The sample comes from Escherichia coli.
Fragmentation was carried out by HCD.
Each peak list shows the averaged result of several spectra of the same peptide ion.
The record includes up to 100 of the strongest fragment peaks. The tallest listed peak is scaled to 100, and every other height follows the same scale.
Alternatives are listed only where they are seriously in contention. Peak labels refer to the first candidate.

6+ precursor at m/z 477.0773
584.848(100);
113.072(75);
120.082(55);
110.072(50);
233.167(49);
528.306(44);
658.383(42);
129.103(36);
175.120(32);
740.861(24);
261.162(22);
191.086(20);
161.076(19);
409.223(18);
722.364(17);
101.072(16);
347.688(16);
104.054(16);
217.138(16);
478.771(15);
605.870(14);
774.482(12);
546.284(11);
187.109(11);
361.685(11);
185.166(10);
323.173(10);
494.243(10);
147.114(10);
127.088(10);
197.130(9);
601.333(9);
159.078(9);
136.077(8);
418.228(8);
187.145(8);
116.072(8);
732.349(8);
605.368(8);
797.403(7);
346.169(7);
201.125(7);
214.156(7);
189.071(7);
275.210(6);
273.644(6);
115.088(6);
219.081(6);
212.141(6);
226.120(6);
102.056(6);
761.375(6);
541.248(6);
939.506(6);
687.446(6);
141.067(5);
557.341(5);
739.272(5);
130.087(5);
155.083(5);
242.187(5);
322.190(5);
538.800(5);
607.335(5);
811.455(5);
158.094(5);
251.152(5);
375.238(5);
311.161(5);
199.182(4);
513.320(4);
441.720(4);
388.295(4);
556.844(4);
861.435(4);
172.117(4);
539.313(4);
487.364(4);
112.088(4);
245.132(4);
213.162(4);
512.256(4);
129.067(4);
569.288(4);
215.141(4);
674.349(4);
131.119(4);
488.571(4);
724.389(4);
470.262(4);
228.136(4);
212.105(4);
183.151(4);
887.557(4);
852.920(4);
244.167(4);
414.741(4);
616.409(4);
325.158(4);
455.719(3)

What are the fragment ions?
y1 (175.120); y2 (322.190); y3 (409.223); y4 (546.284); y4++ (273.644); y5 (674.349); y6 (761.375); y12++ (740.861); y12+++ (494.243); y13++ (797.403); y14++ (861.435); b2 (189.071); b8++ (455.719); b9++ (512.256); y1-NH3 (158.094); y9-NH3++ (541.248); y12-NH3++ (732.349); y14-NH3++ (852.920); a2 (161.076); imm(Q) (101.072); imm(E) (102.056); imm(M) (104.054); imm(H) (110.072); imm(R-NH3) (112.088); imm(F) (120.082)

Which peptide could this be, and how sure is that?
GMDALREHLLQLPEREHASQHSFR
Assignment confidence: high
Other candidates: none in contention

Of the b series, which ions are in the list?
b2, b8 and b9.